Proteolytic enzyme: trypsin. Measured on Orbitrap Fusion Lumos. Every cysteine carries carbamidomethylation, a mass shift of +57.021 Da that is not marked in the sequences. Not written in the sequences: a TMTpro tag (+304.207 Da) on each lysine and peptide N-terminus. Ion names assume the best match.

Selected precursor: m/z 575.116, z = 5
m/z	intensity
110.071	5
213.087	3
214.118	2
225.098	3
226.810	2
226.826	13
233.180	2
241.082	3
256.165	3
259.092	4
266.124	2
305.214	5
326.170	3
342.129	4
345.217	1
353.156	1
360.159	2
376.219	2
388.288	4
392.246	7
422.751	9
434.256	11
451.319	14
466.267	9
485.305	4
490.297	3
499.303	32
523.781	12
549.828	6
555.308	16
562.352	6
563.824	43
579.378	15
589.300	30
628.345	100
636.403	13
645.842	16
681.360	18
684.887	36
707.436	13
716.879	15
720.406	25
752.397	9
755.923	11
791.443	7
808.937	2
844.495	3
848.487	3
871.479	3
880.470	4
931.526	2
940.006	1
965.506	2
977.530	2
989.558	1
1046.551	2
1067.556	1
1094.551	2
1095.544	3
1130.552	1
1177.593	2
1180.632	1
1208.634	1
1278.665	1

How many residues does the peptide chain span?
The peptide has 17 residues.

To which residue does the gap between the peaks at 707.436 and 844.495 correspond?
A difference of 137.059 is observed; it matches histidine (H), residue mass 137.059.

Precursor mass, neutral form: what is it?
2870.544 Da, from (m/z − 1.00728) × 5.

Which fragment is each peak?
Imm-H	110.071
int AAA	214.118
int SH	225.098
int EE-H2O	241.082
int LAA	256.165
int EE	259.092
int HQ	266.124
tag ion	305.214
int SHQ	353.156
int LMD	360.159
y4(2+)	422.751
b1	434.256
y1	451.319
y5(2+)	466.267
b3-H2O(2+)	490.297
b3(2+)	499.303
y6(2+)	523.781
b4-NH3(2+)	555.308
y2-NH3	562.352
b4(2+)	563.824
y2	579.378
y7(2+)	589.300
b5(2+)	628.345
y8(2+)	645.842
y9(2+)	681.360
b6(2+)	684.887
y3	707.436
y10(2+)	716.879
b7(2+)	720.406
y11(2+)	752.397
b8(2+)	755.923
b9(2+)	791.443
y12(2+)	808.937
y4	844.495
y5	931.526
y6	1046.551
y7	1177.593

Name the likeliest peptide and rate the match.
EMKEELAAALMDSHQQK (confidence 0.99)

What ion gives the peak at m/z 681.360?
m/z 681.360: y9(2+), the last 9 residues (ALMDSHQQK), charge 2+.

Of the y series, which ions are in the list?
y1, y2, y3, y4, y5, y6, y7, y8, y9, y10, y11 and y12.